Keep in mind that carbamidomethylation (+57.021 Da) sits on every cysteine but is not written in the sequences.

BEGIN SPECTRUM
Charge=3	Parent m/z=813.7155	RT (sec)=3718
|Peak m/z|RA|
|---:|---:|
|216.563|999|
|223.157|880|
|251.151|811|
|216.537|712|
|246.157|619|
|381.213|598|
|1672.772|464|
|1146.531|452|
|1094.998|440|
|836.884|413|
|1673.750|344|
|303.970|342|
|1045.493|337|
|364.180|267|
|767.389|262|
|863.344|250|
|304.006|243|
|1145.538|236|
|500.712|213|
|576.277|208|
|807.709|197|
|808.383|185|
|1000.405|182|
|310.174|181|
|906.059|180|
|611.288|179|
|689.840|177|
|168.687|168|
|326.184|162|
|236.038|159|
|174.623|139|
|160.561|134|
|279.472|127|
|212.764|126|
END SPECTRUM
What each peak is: 246.157 = y2 +AR, 576.277 = y5 +QSD, 863.344 = y8 +GDD, 1000.405 = y9 +H, 500.712 = y9^2, 1672.772 = y15, 836.884 = y15^2, 1094.998 = y21^2, 251.151 = b2 +HI, 611.288 = b6, 767.389 = b8 +GV, 364.180 = b3-H2O, 223.157 = a2, 807.709 = precursor-H2O^3
Match: HIMSAAGVPIIEGYHGDDQSDAR (90%)
PTMs: none
Elemental formula: C103H159N31O36S
Mass error: -1.6 ppm
Explained intensity: 47%
Bond coverage: 7 of 22
Precursor neutral mass: 2438.125 Da

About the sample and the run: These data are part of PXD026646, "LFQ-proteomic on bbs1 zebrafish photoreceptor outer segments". organism=Danio rerio. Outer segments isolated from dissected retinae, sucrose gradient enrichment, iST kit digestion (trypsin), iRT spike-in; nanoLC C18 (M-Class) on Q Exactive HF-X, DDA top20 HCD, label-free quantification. Sample conditions: material: photoreceptor outer segments (retina); genotype: bbs1 knockout; time: adult, 5 months; extract: sucrose gradient enriched outer segments. The sample was digested using trypsin. For these spectra the fragmentation method was HCD.